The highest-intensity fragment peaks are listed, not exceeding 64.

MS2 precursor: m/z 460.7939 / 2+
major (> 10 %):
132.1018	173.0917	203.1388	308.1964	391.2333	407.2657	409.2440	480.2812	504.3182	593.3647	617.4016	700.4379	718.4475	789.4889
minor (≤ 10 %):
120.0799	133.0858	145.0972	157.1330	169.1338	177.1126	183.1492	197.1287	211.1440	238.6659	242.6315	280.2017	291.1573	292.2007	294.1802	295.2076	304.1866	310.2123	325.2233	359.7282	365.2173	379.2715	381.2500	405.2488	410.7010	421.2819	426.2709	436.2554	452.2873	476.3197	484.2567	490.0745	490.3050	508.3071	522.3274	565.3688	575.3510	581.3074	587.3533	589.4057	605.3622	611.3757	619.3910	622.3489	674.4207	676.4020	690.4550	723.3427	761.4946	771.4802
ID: LPVPPITAL
Estimated confidence: almost certain, 99%
Close rivals: none found
Chemical formula: C45H77N9O11
Precursor mass error: -1.1 ppm
Explained intensity: 83%
Backbone bonds with an ion: 7 of 8
Protein: Transmembrane protein 39A (TMEM39A, Q9NV64)
Species: Homo sapiens
Observed mass: 919.573 Da
Residues the ladder does not order: L1-P2
Peak assignments:
132.10: y1
145.10: internal-TA-28
169.13: internal-PV-28
173.09: internal-TA
183.15: a2
197.13: internal-PV
203.14: y2
211.14: b2
292.20: b3-18
294.18: internal-PVP
304.19: y3
308.20: internal-PPI
310.21: b3
379.27: a4
391.23: internal-PVPP
407.27: b4
409.24: internal-PPIT
476.32: a5
480.28: internal-PPITA
504.32: b5
589.41: a6
593.36: y6-18
605.36: internal-PVPPIT
611.38: y6
617.40: b6
690.46: a7
700.44: b7-18
718.45: b7
761.49: a8
771.48: b8-18
789.49: b8

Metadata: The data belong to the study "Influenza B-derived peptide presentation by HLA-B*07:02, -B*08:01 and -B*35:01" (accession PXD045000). The origin of the sample is Homo sapiens. These are peptides measured without any protease digest. Analysis was carried out on Q Exactive.